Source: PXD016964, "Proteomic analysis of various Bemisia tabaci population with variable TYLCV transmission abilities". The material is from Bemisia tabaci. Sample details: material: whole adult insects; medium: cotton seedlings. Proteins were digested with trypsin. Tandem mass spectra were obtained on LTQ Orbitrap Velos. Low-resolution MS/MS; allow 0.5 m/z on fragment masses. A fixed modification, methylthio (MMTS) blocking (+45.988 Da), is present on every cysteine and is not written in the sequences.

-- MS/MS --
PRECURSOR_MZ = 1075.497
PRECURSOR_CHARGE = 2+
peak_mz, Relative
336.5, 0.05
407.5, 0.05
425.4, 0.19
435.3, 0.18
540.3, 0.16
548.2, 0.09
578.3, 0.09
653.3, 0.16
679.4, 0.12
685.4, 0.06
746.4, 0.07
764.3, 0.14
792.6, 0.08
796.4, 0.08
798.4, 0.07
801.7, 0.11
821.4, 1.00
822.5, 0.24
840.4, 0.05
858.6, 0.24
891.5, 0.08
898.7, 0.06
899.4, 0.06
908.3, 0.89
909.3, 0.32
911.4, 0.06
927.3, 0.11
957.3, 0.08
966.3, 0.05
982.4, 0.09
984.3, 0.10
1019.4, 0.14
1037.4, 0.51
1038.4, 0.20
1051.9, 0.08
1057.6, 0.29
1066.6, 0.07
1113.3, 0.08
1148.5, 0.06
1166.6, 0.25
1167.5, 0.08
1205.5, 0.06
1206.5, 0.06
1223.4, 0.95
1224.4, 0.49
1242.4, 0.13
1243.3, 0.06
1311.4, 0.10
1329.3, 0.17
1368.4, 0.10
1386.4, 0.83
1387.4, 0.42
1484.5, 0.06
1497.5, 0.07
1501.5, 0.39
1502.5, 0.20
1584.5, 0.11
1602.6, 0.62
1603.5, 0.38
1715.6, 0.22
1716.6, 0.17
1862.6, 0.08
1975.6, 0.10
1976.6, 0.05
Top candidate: SCVVITDYGEESPALDHLR
Confidence: secure
Calculated monoisotopic mass: 2148.9820 Da
Intensity explained: 88%
Backbone bonds with an ion: 14 of 18
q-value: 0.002
Neutral mass: 2148.979 Da
Specificity: one end was not made by the enzyme
Annotation: y4 (540.3), y5 (653.3), y7 (821.4), y8 (908.3), y9 (1037.4), y10 (1166.6), y11 (1223.4), y12 (1386.4), y13 (1501.5), y14 (1602.6), y14^2 (801.7), y15 (1715.6), y15^2 (858.6), y17^2 (957.3), b4 (435.3), b5 (548.2), b7 (764.3), b8 (927.3), b9 (984.3), b10 (1113.3), b11 (1242.4), b12 (1329.3), b14 (1497.5), b17 (1862.6), b18 (1975.6), y8-NH3 (891.5), y9-H2O (1019.4), y10-H2O (1148.5), y11-H2O (1205.5), y11-NH3 (1206.5), y12-H2O (1368.4), y13-NH3 (1484.5), y14-H2O (1584.5), y16-H2O^2 (898.7), b9-H2O (966.3), b12-H2O (1311.4), precursor-H2O^2 (1066.6), y7 M+1 (822.5), y8 M+1 (909.3), y9 M+1 (1038.4), y10 M+1 (1167.5), y11 M+1 (1224.4), b11 M+1 (1243.3), y12 M+1 (1387.4), y13 M+1 (1502.5), y14 M+1 (1603.5), y15 M+1 (1716.6), b18 M+1 (1976.6)